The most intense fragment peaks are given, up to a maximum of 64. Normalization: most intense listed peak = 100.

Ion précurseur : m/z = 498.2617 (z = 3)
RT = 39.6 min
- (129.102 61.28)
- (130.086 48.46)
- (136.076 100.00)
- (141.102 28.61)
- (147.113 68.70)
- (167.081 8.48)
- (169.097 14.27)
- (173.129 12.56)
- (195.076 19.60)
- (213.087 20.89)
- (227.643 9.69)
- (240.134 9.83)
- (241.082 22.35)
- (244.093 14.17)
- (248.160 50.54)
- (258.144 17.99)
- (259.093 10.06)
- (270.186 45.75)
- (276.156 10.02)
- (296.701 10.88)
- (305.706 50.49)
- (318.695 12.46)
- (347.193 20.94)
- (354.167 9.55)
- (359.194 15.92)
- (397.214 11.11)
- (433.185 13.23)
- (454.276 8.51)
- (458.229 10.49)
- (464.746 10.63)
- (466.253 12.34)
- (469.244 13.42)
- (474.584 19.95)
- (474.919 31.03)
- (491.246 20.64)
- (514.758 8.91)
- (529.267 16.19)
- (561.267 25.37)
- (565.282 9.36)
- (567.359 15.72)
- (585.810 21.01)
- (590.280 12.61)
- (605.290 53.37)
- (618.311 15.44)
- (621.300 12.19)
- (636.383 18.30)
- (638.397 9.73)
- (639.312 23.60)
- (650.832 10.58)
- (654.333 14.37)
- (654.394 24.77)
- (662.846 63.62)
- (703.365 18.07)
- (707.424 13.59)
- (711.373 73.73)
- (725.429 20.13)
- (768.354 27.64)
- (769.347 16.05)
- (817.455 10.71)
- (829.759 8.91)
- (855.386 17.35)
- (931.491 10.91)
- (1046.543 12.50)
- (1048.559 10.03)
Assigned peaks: 129.102 y1-H2O, 130.086 y1-NH3, 136.076 immonium Y, 141.102 a2, 147.113 y1, 169.097 b2, 244.093 int NE, 248.160 y2, 359.194 y3-H2O, 454.276 int PLRS, 474.584 y12+++, 474.919 y12+++ isotope, 491.246 y4, 567.359 int PLRSL, 605.290 y5, 638.397 b6, 654.333 y11-NH3++, 654.394 int PLRSLS, 662.846 y11++, 707.424 b7-H2O, 711.373 y12++, 725.429 b7, 768.354 y6, 855.386 y7
Best match: APLRSLSYNNETK (99%)
Matched intensity: 57%; Bonds covered: 8 of 12; Protein: Casein kinase II subunit beta (LOC113494598, A0A7E5VKJ7); Taxon: Trichoplusia ni; Precursor neutral mass: 1491.763 Da; Order not shown by the fragments: L3-L6, N10-E11

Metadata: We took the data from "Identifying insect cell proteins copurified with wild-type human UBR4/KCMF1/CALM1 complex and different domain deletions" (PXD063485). Derived from Trichoplusia ni. Conditions of this sample: strain: High Five cells; material: purified recombinant human UBR4/KCMF1/CALM1 complex with copurified insect proteins; extract: HisTrap affinity and size-exclusion purification. The digest was prepared with trypsin. Fragmentation: HCD; instrument: Orbitrap Exploris 480.